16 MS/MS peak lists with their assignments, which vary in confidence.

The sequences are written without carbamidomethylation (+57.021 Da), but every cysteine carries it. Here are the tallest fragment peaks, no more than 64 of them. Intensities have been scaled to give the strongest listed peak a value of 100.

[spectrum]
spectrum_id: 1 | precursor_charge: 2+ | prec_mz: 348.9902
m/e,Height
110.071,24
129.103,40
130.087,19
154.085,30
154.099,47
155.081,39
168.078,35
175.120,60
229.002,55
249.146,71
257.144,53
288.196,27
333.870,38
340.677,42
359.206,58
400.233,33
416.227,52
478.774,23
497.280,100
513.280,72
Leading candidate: not identified

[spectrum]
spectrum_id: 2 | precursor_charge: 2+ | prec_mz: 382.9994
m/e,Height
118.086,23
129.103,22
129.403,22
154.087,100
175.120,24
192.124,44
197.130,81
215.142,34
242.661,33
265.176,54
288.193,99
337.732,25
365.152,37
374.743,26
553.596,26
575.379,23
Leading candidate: unassigned

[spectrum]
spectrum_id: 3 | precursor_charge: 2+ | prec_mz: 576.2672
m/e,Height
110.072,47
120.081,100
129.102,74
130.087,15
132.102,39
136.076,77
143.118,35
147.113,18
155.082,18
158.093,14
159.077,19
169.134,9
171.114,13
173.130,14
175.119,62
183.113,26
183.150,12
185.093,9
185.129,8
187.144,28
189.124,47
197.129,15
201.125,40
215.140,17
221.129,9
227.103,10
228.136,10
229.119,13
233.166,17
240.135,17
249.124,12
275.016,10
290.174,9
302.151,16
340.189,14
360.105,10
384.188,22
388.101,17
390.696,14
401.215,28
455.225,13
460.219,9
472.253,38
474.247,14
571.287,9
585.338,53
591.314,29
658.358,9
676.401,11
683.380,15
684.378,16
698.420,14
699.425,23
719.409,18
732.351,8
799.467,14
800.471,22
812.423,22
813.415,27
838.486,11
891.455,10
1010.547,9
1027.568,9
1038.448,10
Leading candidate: no reliable match

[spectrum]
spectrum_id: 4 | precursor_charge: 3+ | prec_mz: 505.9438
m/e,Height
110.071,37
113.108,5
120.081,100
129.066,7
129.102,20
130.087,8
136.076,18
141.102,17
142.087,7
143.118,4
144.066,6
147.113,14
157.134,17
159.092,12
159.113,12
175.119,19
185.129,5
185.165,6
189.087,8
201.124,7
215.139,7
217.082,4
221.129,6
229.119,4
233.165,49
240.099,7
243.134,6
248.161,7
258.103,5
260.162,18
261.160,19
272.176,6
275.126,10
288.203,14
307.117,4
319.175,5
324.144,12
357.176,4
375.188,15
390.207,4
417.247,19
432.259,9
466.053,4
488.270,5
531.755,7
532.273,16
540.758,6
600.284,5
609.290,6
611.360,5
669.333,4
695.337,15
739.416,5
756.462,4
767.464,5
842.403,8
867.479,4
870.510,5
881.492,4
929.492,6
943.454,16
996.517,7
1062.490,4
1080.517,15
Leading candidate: not identified

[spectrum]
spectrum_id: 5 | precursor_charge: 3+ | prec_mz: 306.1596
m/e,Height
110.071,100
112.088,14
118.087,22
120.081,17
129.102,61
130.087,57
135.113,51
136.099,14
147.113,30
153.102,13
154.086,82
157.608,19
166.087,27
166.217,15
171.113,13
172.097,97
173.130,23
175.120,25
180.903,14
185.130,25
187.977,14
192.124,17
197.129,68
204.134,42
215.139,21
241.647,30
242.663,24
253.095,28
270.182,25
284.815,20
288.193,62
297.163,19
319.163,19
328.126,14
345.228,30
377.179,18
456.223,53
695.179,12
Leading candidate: not identified

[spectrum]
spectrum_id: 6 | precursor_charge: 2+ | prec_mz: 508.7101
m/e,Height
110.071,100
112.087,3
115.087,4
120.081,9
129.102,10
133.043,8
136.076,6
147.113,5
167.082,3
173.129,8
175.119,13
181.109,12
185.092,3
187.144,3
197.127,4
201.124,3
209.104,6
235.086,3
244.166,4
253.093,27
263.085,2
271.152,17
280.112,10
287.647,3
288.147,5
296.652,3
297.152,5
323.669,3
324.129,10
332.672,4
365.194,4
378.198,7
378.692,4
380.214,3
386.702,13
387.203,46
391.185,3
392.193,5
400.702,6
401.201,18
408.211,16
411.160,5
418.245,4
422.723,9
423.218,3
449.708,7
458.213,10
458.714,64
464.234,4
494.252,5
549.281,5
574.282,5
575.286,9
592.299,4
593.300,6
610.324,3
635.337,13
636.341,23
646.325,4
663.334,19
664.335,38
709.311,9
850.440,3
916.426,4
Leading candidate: CFCMGVSR
ID confidence: 75%
Not ruled out: nothing close
Fragment ions: y1 = 175.119 | a2 = 280.112 | y6 = 709.311 | immonium F = 120.081 | a1 = 133.043 | y5 = 549.281 | y4 = 418.245 | immonium R-NH3 = 112.087

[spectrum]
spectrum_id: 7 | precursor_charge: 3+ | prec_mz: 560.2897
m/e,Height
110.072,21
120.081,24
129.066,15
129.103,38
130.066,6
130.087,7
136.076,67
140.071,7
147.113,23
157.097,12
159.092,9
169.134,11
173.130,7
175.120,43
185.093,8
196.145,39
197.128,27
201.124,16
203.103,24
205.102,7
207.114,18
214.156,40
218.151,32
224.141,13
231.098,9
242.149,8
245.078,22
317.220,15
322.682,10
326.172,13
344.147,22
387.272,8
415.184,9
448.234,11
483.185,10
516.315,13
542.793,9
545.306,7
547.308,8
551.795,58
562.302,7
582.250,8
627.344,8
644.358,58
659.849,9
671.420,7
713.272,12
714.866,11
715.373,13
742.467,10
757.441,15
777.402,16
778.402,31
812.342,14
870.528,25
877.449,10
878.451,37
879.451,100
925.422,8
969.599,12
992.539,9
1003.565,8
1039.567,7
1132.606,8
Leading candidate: unassigned

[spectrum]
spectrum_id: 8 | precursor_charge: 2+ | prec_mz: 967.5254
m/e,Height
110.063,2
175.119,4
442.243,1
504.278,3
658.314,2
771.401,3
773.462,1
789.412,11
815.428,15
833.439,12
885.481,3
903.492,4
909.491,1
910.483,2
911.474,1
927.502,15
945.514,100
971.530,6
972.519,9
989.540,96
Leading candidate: unknown

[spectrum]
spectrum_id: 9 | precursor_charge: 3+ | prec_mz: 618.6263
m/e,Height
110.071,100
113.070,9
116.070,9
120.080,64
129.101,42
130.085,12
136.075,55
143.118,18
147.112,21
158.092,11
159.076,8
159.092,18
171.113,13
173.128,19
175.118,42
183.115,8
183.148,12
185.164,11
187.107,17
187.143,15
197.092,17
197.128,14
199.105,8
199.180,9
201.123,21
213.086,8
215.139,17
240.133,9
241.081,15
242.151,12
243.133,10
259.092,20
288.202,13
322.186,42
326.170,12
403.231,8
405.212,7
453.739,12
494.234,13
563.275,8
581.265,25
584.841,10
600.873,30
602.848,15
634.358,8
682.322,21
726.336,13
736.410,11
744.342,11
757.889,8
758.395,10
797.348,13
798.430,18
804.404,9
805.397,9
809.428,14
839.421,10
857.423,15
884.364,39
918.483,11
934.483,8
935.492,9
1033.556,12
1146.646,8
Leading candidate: unidentified

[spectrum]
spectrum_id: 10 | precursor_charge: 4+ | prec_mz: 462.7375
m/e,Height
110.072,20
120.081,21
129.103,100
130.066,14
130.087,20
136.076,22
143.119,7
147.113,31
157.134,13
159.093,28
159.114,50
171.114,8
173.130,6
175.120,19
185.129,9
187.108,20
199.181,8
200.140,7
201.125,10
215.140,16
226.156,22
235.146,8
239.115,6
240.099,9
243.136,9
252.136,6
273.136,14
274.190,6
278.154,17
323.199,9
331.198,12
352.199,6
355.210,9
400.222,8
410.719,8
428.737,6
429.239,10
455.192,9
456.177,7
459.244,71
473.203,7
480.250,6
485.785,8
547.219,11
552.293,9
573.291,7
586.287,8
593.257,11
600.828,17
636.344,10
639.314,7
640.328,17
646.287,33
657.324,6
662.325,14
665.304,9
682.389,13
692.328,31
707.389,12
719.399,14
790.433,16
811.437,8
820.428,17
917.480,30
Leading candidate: VKGDMDVSVPKVEGEMK
ID confidence: 99%
Not ruled out: nothing close
Calculated monoisotopic mass: 1846.9169 Da | Cleavages seen: 9 of 16
Fragment ions: y1-H2O = 129.103 | y8++ = 459.244 | b6 = 646.287 | y1 = 147.113 | y6 = 692.328 | y8 = 917.480 | y1-NH3 = 130.087 | y2 = 278.154 | y7 = 820.428 | int. PKVEGE = 640.328 | y5 = 593.257 | y10++ = 552.293 | b4 = 400.222 | y7++ = 410.719

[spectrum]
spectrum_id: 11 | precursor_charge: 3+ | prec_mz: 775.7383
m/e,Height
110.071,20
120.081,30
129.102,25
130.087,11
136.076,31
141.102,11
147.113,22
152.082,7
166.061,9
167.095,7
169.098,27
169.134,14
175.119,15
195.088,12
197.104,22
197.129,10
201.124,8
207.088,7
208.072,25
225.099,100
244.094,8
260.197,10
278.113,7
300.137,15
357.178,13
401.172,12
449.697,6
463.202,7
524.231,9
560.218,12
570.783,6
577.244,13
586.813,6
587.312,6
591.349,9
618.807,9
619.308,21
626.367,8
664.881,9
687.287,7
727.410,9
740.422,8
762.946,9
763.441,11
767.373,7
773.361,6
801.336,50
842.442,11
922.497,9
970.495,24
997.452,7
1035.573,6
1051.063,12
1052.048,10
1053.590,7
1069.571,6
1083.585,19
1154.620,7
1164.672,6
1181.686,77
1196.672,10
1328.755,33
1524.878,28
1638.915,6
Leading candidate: SHPAMYNPVFPMNNRPIVIK
ID confidence: 90%
Not ruled out: nothing close
Calculated monoisotopic mass: 2324.1922 Da | Cleavages seen: 9 of 19
Fragment ions: b2 = 225.099 | y10 = 1181.686 | b7 = 801.336 | y11 = 1328.755 | immonium Y = 136.076 | immonium F = 120.081 | y13 = 1524.878 | int. PA = 169.098 | y1-H2O = 129.102 | y1 = 147.113 | a2 = 197.104 | immonium H = 110.071 | int. PAM = 300.137 | int. PV-CO = 169.134 | int. PAMYN = 577.244 | b7++ = 401.172 | y18++ = 1051.063 | y1-NH3 = 130.087 | y13++ isotope = 763.441 | int. PA-CO = 141.102 | y2 = 260.197 | int. PV = 197.129 | b5 = 524.231 | y13++ = 762.946 | y10++ = 591.349 | y11++ = 664.881 | b6 = 687.287 | int. YN = 278.113 | int. PAMY = 463.202 | b2-H2O = 207.088 | b9 = 997.452 | y14 = 1638.915 | b8++ = 449.697 | y10-NH3 = 1164.672

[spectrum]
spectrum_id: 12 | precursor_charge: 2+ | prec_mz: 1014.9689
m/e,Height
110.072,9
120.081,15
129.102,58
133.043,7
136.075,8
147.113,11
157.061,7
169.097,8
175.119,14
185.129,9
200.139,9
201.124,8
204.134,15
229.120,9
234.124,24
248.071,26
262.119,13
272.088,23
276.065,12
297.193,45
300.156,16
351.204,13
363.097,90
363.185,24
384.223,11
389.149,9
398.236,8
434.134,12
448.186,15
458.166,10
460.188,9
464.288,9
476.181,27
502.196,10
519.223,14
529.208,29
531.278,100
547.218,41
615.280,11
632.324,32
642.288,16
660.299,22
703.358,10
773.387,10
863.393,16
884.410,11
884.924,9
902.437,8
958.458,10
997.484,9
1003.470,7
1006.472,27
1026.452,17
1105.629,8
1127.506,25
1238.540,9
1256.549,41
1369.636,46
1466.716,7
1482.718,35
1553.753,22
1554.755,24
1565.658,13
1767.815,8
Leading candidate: NFGEDMDDERLKDLFGK
ID confidence: 99%
Not ruled out: nothing close
Calculated monoisotopic mass: 2027.9259 Da | Cleavages seen: 8 of 16
Fragment ions: y1-H2O = 129.102 | precursor-NH3++ = 1006.472 | a2 = 234.124 | immonium F = 120.081 | b4 = 448.186 | y2 = 204.134 | y3 = 351.204 | b13 = 1565.658 | b2 = 262.119 | y1 = 147.113 | y15++ = 884.410 | y4 = 464.288 | y15 = 1767.815 | y9 = 1105.629 | y12 = 1466.716

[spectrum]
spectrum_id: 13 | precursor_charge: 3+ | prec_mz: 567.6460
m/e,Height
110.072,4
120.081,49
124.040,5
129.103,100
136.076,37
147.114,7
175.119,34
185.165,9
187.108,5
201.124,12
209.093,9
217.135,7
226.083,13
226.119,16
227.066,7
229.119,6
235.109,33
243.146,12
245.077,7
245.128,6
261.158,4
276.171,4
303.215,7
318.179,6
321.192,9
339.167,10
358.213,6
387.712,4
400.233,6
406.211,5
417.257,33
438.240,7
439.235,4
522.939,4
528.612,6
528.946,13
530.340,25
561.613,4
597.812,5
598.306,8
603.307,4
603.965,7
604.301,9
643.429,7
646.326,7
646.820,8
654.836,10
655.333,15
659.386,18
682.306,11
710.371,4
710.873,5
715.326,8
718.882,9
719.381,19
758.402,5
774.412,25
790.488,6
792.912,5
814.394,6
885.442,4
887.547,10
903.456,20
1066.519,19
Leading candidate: unassigned

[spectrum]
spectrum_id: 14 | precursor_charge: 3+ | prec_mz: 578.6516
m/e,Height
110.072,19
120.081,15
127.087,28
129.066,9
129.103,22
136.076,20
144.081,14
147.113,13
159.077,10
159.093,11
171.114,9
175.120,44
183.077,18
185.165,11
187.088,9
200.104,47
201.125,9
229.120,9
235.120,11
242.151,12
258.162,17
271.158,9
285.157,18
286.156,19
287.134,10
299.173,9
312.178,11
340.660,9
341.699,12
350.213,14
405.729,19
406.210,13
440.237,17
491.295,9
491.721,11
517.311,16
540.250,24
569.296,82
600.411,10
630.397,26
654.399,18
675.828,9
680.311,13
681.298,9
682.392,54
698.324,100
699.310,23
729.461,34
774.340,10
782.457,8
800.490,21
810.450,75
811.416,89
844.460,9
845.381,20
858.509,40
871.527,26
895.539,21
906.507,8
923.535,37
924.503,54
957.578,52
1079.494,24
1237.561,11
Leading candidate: unassigned

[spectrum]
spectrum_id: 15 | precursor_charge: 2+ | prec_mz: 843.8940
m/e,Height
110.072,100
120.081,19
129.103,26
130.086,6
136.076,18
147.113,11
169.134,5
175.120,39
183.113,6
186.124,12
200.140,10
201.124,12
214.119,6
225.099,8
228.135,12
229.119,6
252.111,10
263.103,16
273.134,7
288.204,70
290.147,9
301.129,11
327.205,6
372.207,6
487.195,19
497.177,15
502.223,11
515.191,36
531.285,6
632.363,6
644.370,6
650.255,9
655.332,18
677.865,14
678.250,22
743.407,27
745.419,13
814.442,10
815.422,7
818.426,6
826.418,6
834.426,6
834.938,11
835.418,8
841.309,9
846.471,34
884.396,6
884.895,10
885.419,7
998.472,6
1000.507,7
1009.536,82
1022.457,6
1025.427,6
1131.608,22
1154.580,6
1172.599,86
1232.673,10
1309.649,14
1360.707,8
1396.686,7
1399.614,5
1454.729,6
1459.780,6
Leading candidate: unknown

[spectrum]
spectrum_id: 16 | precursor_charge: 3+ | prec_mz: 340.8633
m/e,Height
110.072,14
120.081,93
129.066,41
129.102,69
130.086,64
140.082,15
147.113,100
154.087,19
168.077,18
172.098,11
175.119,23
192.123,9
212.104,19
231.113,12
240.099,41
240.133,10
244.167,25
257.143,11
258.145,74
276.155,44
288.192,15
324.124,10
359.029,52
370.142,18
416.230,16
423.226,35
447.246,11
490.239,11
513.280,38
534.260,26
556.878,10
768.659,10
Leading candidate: no reliable match

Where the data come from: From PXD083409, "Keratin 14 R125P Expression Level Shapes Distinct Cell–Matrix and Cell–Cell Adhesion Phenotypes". Sample from Homo sapiens. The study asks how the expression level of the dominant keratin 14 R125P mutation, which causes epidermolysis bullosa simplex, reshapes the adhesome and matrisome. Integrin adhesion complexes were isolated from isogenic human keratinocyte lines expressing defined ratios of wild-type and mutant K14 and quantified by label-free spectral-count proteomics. Digested with trypsin. Acquisition was done on Q Exactive HF.